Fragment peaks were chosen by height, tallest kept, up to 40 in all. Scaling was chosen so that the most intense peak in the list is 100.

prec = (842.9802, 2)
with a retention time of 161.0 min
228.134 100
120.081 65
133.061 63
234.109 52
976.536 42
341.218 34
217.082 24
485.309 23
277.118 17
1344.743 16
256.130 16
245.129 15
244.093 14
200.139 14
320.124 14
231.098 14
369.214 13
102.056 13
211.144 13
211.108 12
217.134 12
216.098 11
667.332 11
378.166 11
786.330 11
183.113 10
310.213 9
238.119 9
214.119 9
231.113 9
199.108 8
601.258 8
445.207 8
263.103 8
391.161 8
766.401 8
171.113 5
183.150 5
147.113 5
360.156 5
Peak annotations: {"102.056": "immonium E", "147.113": "y1", "200.139": "a2", "211.108": "b2-NH3", "228.134": "b2", "238.119": "PTG-H2O internal", "256.130": "PTG internal", "310.213": "PIV internal", "341.218": "b3", "369.214": "LPTG internal", "667.332": "y5", "766.401": "y6", "976.536": "y8", "1344.743": "y12"}
Possible sequences:
1. LNLPTGIPIVYELDK (prob. 0.90)
PTMs: none
Calculated monoisotopic mass: 1683.9447 Da
Precursor mass error: +0.7 ppm
Cleavages seen: 6 of 14
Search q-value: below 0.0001
Neutral mass: 1683.946 Da
Stretches of unproven order: L1-N2, P4-I7, P8-I9, Y11-D14

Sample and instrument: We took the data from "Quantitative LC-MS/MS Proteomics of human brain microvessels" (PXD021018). The biological source of the sample is Homo sapiens. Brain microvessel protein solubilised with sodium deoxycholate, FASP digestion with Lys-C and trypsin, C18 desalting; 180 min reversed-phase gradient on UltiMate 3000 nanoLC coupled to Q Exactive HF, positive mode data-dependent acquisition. Cleavage enzyme: trypsin. Mass spectrometer: Q Exactive HF. Fragmentation method: HCD.